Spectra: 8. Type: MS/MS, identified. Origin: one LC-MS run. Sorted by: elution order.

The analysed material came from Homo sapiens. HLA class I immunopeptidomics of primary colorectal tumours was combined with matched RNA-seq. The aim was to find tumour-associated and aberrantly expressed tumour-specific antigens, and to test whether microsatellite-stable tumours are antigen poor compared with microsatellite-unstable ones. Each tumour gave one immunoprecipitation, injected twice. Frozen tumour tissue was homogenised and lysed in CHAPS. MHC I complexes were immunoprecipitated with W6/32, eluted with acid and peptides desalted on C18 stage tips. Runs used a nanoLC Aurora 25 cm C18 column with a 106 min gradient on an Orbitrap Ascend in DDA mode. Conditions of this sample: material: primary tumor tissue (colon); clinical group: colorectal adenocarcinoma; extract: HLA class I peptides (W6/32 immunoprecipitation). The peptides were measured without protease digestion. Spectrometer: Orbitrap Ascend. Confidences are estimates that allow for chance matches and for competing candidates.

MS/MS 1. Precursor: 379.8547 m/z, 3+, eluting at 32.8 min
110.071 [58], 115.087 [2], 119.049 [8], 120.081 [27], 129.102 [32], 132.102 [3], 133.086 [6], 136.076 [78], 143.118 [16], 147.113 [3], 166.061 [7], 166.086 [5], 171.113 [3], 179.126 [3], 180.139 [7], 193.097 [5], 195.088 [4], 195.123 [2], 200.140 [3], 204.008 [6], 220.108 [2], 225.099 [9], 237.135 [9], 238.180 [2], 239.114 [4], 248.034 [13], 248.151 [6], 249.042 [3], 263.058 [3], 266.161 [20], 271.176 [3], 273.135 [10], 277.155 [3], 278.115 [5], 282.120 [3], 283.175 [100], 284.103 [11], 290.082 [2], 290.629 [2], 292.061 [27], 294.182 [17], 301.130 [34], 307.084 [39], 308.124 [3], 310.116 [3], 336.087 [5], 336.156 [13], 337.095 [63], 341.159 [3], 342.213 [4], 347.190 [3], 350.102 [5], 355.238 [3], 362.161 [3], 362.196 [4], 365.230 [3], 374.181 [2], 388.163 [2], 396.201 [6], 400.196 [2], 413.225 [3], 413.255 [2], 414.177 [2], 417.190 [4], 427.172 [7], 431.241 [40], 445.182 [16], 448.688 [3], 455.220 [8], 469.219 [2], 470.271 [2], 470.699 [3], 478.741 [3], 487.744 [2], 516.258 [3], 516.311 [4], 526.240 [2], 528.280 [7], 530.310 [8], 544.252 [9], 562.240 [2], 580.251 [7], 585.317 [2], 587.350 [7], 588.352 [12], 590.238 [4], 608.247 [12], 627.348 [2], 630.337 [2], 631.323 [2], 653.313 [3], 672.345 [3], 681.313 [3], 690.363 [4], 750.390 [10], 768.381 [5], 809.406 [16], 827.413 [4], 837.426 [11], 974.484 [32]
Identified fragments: y(1) (166.086), y(2) (294.182), y(3) (431.241), y(4) (530.310), y(5)++ (347.190), y(6) (750.390), y(7) (837.426), y(8) (974.484), y(8)++ (487.744), b(2) (301.130), b(3) (388.163), b(4) (445.182), b(5) (608.247), y(2)-NH3 (277.155), y(8)-H2O++ (478.741), b(4)-H2O (427.172), b(5)-H2O (590.238), a(2) (273.135), a(4) (417.190), a(5) (580.251), prec-NH3+++ (374.181), internal HSG (282.120), internal SGY (308.124), internal VHK (365.230), internal YVH (400.196), imm(H) (110.071), imm(F) (120.081), imm(Y) (136.076)
Sequence: YHSGYVHKF [very strong]

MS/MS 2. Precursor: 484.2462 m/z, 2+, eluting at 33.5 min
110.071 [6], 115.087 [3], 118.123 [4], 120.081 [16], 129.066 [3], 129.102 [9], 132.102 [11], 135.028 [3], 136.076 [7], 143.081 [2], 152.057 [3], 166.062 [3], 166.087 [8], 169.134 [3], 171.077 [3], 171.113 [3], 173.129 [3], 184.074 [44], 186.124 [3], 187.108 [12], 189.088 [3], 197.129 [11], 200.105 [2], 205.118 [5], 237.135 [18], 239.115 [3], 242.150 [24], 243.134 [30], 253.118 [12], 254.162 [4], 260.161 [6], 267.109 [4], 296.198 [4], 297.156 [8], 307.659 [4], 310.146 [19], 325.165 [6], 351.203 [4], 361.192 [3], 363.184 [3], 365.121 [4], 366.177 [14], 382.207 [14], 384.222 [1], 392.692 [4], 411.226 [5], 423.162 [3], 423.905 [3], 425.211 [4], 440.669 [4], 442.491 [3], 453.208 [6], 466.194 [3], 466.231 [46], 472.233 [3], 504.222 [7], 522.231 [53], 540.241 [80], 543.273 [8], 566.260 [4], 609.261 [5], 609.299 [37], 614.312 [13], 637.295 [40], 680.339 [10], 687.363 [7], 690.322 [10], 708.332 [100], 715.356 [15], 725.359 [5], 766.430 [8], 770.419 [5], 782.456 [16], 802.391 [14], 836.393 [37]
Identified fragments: y(1) (132.102), y(2) (260.161), b(2) (237.135), b(3) (366.177), b(4) (453.208), b(5) (540.241), b(6) (637.295), b(7) (708.332), b(8) (836.393), y(2)-H2O (242.150), y(2)-NH3 (243.134), y(4)-NH3 (411.226), b(5)-H2O (522.231), b(6)-H2O++ (310.146), b(7)-H2O (690.322), a(6) (609.299), a(7) (680.339), internal AQ (200.105), internal HE-CO (239.115), internal HE (267.109), internal PAQ (297.156), imm(H) (110.071)
Sequence: VHESSPAQL [very strong]

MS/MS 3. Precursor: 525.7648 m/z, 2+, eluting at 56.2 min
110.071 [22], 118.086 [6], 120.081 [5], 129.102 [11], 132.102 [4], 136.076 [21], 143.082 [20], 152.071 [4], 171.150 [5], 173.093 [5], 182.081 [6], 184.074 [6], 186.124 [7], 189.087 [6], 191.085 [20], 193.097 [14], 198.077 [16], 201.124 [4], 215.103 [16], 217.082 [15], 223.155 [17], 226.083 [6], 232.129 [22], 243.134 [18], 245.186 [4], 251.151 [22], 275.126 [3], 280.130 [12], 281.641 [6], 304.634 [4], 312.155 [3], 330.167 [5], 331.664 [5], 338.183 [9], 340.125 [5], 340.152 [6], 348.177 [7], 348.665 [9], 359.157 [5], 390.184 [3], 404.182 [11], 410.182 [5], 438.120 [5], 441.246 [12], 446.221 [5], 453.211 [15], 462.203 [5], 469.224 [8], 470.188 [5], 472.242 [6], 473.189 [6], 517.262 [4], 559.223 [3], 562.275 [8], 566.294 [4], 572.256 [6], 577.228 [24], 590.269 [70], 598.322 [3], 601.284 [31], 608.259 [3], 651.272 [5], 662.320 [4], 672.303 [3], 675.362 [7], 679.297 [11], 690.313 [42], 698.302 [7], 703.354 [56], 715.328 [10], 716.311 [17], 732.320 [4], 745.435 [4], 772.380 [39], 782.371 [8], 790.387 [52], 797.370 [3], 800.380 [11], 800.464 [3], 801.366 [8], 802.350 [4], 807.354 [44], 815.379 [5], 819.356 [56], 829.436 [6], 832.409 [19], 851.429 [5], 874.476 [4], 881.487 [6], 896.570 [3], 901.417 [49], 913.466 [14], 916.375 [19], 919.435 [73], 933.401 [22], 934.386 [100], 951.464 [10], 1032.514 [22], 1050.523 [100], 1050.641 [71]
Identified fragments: y(1) (132.102), y(3) (348.177), y(5) (598.322), y(7) (800.380), y(8) (913.466), b(2) (251.151), b(3) (338.183), b(4) (453.211), b(5) (590.269), b(6) (703.354), b(7) (790.387), b(8) (919.435), y(2)-H2O (243.134), y(3)-H2O (330.167), y(7)-H2O (782.371), b(5)-H2O (572.256), b(7)-H2O (772.380), b(8)-H2O (901.417), a(2) (223.155), a(5) (562.275), a(6) (675.362), prec (1050.523), internal SDH (340.125), imm(H) (110.071)
Sequence: HLSDHLSEL [very strong]
Likely also present: SMKDDLENV (2+), giving y(1) (118.086), y(2) (232.129), b(4) (462.203), b(5) (577.228), b(6) (690.313), b(7) (819.356), y(7) (832.409), b(8) (933.401)

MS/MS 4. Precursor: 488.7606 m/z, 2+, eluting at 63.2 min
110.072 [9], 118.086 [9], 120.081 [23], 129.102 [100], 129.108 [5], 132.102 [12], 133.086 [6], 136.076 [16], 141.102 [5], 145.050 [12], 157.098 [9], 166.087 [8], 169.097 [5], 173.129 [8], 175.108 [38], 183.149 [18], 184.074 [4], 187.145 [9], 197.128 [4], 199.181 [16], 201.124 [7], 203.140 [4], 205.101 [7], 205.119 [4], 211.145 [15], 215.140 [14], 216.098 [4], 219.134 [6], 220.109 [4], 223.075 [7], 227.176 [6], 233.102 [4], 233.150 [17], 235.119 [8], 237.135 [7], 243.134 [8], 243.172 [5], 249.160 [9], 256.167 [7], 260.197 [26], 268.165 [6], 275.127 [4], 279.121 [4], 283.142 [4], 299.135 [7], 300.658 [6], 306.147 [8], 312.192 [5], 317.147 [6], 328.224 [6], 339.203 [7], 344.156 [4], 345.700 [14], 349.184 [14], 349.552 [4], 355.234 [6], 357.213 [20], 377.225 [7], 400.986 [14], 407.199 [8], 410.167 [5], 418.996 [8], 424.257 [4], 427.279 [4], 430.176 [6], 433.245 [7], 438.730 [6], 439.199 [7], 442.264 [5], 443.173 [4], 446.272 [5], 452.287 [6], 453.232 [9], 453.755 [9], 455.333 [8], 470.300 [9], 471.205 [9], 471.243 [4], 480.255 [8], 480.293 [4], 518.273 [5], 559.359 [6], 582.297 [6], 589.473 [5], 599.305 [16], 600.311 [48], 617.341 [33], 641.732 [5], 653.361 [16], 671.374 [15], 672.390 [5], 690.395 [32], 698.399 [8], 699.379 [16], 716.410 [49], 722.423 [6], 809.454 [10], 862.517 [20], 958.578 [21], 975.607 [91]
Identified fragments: y(1) (118.086), y(2) (175.108), y(3) (306.147), y(4) (407.199), b(2) (227.176), b(3) (355.234), b(4) (442.264), b(6) (671.374), y(2)-H2O (157.098), b(4)-H2O (424.257), b(6)-H2O (653.361), a(2) (199.181)
Sequence: LLQSQTMGV [strong]
Likely also present: APSYLARSL (2+), giving y(1) (132.102), b(2) (169.097), y(2) (219.134), y(4) (446.272), y(5) (559.359), y(6) (722.423), y(7) (809.454)

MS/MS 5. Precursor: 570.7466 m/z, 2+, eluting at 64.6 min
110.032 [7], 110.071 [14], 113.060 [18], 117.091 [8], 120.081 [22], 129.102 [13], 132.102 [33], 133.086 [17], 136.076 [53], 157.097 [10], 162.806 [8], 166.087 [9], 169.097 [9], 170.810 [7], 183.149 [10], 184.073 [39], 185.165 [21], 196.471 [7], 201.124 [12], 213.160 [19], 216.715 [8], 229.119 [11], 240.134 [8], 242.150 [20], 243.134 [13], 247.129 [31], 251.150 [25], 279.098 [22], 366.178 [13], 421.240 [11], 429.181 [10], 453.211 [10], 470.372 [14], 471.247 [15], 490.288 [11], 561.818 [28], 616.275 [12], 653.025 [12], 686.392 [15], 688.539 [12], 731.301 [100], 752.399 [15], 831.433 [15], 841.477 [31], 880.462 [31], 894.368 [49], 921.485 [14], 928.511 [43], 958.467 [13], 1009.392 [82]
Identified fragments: y(1) (132.102), y(2) (247.129), b(2) (251.150), b(3) (366.178), b(4) (453.211), b(5) (616.275), b(6) (731.301), b(7) (894.368), b(8) (1009.392), y(2)-H2O (229.119), internal YD (279.098), imm(H) (110.071), imm(Y) (136.076)
Sequence: LHDSYDYDL [very strong]

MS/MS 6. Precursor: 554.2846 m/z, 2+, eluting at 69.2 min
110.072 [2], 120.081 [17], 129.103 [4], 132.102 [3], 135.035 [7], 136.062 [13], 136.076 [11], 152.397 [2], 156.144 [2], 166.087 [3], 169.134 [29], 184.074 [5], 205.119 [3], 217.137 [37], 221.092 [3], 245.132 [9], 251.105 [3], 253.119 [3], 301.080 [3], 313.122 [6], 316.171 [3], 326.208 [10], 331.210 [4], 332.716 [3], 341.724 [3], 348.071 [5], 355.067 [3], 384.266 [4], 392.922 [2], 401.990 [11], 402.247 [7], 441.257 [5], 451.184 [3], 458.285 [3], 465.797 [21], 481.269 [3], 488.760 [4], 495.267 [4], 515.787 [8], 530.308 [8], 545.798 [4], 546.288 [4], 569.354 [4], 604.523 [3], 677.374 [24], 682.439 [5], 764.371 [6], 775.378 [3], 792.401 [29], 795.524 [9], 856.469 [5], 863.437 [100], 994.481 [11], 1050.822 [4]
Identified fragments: y(3) (331.210), y(4) (402.247), y(5) (530.308), y(6) (677.374), y(7) (792.401), y(8) (863.437), y(9) (994.481), b(2) (245.132), b(3) (316.171), y(7)-NH3 (775.378), a(2) (217.137), imm(F) (120.081)
Sequence: LMADFQAGRV [very strong]

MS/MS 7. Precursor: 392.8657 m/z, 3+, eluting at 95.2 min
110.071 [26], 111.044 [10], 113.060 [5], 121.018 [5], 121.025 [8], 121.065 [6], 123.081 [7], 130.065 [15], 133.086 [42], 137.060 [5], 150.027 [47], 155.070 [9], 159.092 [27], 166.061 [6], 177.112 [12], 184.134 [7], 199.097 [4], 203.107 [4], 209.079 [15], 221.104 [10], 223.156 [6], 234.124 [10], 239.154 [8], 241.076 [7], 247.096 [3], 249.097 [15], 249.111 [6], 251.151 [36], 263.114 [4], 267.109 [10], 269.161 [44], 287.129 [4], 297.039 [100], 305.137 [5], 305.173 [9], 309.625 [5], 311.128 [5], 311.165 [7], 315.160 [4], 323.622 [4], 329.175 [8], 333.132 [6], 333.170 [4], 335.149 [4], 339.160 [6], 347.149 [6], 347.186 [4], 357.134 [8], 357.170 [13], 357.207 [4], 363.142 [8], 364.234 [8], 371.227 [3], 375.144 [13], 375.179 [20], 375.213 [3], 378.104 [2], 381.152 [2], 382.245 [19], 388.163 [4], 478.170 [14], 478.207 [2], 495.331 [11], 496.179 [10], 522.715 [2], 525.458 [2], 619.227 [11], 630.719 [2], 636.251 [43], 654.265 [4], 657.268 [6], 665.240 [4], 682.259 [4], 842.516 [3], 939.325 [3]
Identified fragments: y(2) (269.161), y(3) (382.245), y(4) (495.331), b(2) (267.109), b(3) (381.152), b(4) (496.179), b(5) (682.259), y(2)-H2O (251.151), y(3)-H2O (364.234), b(2)-H2O (249.097), b(3)-H2O (363.142), b(4)-H2O (478.170), a(5) (654.265), imm(H) (110.071), imm(W) (159.092)
Sequence: EHNDWIIHL [very strong]

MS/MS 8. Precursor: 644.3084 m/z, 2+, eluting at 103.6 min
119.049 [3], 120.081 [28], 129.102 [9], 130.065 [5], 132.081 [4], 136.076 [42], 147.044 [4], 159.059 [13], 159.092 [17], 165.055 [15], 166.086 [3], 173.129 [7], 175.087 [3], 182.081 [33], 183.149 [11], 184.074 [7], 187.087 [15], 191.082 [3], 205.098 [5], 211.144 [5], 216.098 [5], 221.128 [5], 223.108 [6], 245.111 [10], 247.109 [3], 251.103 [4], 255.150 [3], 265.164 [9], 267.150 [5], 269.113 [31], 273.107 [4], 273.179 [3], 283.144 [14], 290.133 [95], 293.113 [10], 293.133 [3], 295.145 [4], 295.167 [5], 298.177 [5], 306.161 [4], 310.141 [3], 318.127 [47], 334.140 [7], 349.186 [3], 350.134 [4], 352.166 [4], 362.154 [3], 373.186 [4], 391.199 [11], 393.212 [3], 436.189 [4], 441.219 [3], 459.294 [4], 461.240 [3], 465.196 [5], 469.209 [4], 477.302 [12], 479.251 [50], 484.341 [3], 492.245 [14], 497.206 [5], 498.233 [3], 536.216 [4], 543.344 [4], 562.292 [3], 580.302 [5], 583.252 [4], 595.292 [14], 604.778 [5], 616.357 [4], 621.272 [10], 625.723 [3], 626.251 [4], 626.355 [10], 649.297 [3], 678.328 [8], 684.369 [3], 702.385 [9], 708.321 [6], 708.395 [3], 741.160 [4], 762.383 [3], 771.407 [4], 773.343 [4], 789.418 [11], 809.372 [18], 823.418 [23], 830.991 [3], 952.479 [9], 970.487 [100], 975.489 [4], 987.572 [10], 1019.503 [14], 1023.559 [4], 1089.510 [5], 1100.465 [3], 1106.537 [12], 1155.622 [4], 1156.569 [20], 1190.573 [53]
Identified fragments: y(1) (182.081), y(2) (269.113), y(4) (479.251), y(5) (580.302), y(6) (708.395), y(7) (823.418), y(8) (970.487), y(9) (1156.569), b(2) (318.127), b(3) (465.196), b(5) (708.321), b(6) (809.372), b(8) (1019.503), b(9) (1106.537), y(2)-H2O (251.103), y(4)-H2O (461.240), y(5)-H2O (562.292), y(8)-H2O (952.479), b(9)-NH3 (1089.510), a(2) (290.133), internal PL-CO (183.149), internal PL (211.144), internal PLS (298.177), internal FDK (391.199), internal FDKT (492.245), imm(F) (120.081), imm(Y) (136.076), imm(W) (159.092)
Sequence: MWFDKTPLSY [very strong]